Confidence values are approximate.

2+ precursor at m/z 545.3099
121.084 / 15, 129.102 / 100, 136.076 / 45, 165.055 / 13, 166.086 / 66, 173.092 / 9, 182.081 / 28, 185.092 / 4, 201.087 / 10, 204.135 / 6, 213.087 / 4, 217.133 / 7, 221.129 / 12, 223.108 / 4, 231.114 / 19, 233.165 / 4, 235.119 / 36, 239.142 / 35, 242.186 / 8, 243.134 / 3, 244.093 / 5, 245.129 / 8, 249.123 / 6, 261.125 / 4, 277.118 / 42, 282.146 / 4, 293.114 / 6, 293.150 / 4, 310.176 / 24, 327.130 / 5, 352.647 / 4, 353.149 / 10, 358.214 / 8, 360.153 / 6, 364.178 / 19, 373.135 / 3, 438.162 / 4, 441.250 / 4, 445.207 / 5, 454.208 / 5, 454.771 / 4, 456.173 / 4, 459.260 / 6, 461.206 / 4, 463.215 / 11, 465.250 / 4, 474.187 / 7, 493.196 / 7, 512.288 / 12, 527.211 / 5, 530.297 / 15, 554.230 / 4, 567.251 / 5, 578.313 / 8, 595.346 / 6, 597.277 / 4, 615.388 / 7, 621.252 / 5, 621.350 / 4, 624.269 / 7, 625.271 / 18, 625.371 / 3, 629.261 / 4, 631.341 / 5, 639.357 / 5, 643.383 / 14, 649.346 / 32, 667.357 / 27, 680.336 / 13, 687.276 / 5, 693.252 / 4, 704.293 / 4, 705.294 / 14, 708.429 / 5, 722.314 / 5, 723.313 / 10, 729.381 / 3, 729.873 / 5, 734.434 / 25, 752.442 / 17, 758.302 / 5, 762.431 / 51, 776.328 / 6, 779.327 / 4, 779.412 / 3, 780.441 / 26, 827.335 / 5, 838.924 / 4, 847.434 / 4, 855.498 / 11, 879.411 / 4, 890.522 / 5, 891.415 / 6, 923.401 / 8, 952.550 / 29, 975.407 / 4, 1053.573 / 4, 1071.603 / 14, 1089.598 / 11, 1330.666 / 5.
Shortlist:
  HPFLTALKY	99%
PTMs: none | Calculated mass: 1088.6019 Da | Error: +3.1 ppm | Neutral mass: 1088.605 Da | Residues the ladder does not order: T5-A6
What each peak is: imm. Y (136.076), y1 (182.081), b2 (235.119), y4-NH3^2 (239.142), y2-NH3 (293.150), y2 (310.176), int(PFL) (358.214), b3-H2O (364.178), b8^2 (454.771), int(PFLT) (459.260), int(PFLTA) (530.297), b5-H2O (578.313), y5 (595.346), int(PFLTAL) (643.383), b6-H2O (649.346), b6 (667.357), y6 (708.429), a7 (752.442), b7-H2O (762.431), b7 (780.441), y7 (855.498), b8-H2O (890.522), y8 (952.550)

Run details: The sample comes from Homo sapiens. Conditions of this sample: strain: C1R.B*35:01; material: B-lymphoblastoid cells; genotype: transfected with HLA-B*35:01; treatment: uninfected; extract: HLA class I peptides immunopurified with W6/32 antibody; fraction: pool 4. Digestion: none; peptides measured without protease treatment. Acquisition instrument: Q Exactive.